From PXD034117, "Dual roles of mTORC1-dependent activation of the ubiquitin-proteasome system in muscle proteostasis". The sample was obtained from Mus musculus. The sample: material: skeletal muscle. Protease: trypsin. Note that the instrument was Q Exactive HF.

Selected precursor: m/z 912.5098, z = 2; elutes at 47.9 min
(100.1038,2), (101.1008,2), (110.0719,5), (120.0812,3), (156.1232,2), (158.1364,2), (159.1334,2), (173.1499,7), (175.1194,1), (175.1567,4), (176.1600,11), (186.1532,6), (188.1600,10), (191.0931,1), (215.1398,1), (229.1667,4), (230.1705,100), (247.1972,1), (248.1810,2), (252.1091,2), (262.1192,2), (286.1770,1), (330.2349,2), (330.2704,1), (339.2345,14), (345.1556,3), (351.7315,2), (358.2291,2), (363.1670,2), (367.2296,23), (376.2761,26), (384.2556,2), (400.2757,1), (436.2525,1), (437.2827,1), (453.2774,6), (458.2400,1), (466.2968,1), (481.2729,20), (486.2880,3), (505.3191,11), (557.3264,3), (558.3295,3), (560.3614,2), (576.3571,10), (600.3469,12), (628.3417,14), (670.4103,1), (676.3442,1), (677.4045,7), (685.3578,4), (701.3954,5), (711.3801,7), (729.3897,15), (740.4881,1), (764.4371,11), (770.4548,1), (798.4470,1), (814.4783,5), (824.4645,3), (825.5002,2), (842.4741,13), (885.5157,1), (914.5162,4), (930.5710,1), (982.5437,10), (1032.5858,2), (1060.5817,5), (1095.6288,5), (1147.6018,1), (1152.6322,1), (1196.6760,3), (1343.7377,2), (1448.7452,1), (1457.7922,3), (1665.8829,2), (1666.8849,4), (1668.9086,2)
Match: [TMT6plex]-HNFTLAFSTAEK[TMT6plex]
Est. probability: 99%
Alternative assignments: -
Modifications: a TMT 6/10/11-plex tag on the N-terminus and a TMT 6/10/11-plex tag on K12
Elemental formula: C78[13C]8H132N18[15N]2O23
Calculated monoisotopic mass: 1822.9983 Da
Precursor error: +3.7 ppm
Cleavages seen: 10 of 11
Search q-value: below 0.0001
Species: Mus musculus
Measured neutral mass: 1823.005 Da
Residues whose order the peaks leave open: A6-F7
Fragment matches:
H immonium 110.0719
F immonium 120.0812
int(TL) 215.1398
intact tag 230.1705
int(NF) 262.1192
int(TLA) 286.1770
a1 339.2345
int(NFT-H2O) 345.1556
int(NFT) 363.1670
b1 367.2296
y1 376.2761
a2 453.2774
b2 481.2729
y2 505.3191
y3 576.3571
a3 600.3469
b3 628.3417
y4 677.4045
a4 701.3954
b4-H2O 711.3801
b4 729.3897
y5 764.4371
a5 814.4783
b5-H2O 824.4645
b5 842.4741
y7 982.5437
a7 1032.5858
b7 1060.5817
y8 1095.6288
b8 1147.6018
y9 1196.6760
y10 1343.7377
b11 1448.7452
y11 1457.7922